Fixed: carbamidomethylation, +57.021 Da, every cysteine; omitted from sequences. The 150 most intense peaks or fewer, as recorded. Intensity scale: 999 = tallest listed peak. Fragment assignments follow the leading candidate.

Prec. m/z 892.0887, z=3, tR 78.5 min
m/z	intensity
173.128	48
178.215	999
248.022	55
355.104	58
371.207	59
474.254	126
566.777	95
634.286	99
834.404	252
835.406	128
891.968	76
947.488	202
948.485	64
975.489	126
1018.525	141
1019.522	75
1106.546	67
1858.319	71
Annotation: 474.254 [y4] | 634.286 [y5 +C] | 834.404 [y7 +SL] | 947.488 [y8 +I] | 1018.525 [y9 +A] | 371.207 [b3 +AGK(gg)] | 975.489 [b8] | 835.406 [y7 iso1] | 948.485 [y8 iso1] | 1019.522 [y9 iso1]
Proposed peptide: AGK(gg)YEQAIQCYTEAISLCPTEK [90%]
PTMs: a diglycine remnant of ubiquitin on K3
Formula: C114H180N30O40S2
Mass error: +1.1 ppm
From protein: Mitochondrial import receptor subunit TOM70 (TOMM70, O94826)
Position in protein: 127-148

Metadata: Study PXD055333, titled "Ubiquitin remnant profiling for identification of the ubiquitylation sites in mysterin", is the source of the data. The sample under study is from Homo sapiens. Sample conditions: strain: HEK293T; material: cells; genotype: mysterin wild type overexpression; extract: K-ε-GG ubiquitin remnant peptide enrichment. The digestion used trypsin. Fragmentation by HCD; spectra measured on Orbitrap Fusion Lumos.